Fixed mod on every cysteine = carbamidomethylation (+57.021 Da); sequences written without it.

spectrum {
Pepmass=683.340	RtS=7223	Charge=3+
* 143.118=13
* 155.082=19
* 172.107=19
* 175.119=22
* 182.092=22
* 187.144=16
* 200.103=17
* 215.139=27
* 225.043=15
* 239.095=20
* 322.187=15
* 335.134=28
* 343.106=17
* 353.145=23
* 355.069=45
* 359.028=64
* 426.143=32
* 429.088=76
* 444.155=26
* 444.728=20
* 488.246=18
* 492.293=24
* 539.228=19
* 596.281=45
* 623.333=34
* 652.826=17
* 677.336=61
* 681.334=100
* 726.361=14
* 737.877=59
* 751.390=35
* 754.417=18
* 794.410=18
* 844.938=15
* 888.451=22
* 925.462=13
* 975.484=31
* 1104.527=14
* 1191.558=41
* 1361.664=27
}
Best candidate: QACTLLGISESHQMGIFR
ID confidence: 0.99
Mods: only the fixed ones
Molecular formula: C87H142N26O27S2
Calculated monoisotopic mass: 2046.9979 Da
Share of listed intensity explained: 67%
Backbone bonds with an ion: 15 of 17
Protein: Unconventional myosin-Va (MYO5A, Q9Y4I1)
Protein positions: 310-327
Organism: Homo sapiens
Order not shown by the fragments: Q1-A2, G15-I16
Fragment annotation: 681.334 (y12 2+), 677.336 (p-H2O 3+), 737.877 (y13 2+), 596.281 (y10 2+), 1191.558 (y10), 751.390 (y6), 623.333 (y5), 975.484 (y8), 1361.664 (y12), 215.139 (int. TL), 444.155 (b4-NH3), 492.293 (y4), 182.092 (b2-H2O), 175.119 (y1), 888.451 (y7), 444.728 (y7 2+), 172.107 (a2), 488.246 (y8 2+), 794.410 (y14 2+), 343.106 (b3-NH3), 652.826 (y11 2+), 200.103 (b2), 187.144 (int. TL-CO), 844.938 (y15 2+), 322.187 (y2), 726.361 (b7-H2O), 1104.527 (y9)

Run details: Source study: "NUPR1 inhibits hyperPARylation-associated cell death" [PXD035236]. The biological source of the sample is Homo sapiens. The sample: strain: MiaPaCa-2; material: cell lysate immunoprecipitate; genotype: Flag-NUPR1 overexpression; treatment: glucose starvation; time: 24 h; extract: anti-Flag immunoprecipitation. Enzyme: trypsin. Spectra from Q Exactive Plus, fragmentation method HCD.